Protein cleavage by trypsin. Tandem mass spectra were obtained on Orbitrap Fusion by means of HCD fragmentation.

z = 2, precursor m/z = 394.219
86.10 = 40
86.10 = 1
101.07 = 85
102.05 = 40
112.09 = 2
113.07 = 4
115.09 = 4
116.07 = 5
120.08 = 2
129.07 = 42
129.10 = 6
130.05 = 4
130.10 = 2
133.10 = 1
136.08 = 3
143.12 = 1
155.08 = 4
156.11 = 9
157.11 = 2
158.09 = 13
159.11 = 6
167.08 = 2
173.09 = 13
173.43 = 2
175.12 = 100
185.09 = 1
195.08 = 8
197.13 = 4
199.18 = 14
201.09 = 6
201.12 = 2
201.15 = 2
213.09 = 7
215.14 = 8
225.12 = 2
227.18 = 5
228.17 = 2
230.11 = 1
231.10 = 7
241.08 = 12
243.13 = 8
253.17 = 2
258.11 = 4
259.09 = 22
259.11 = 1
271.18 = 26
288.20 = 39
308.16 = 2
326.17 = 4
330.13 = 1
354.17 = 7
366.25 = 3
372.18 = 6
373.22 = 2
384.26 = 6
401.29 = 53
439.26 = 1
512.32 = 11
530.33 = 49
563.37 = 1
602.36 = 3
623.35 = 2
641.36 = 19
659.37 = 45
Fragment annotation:
y1	175.12
y2	288.20
y3	401.29
y4	530.33
y5	659.37
b2	129.07
b3	258.11
y1-H2O	157.11
y1-NH3	158.09
y2-NH3	271.18
y3-NH3	384.26
y4-H2O	512.32
y5-H2O	641.36
a2	101.07
a3	230.11
int. AE-CO	173.09
int. LI-CO	199.18
int. AE	201.09
int. EL-CO	215.14
int. EL-H2O	225.12
int. LI	227.18
int. EE-CO	231.10
int. EE-H2O	241.08
int. EL	243.13
int. EE	259.09
int. AEE	330.13
int. EEL-H2O	354.17
int. EEL	372.18
Imm-L/I	86.10
Imm-E	102.05
Imm-R-NH3	112.09
Best candidate: GAEELIR
Conf.: 95%
Chemical formula: C33H58N10O12 | Monoisotopic mass: 786.4236 Da | Bonds covered: 5 of 6 | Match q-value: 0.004 | Order taken from the database: G1-A2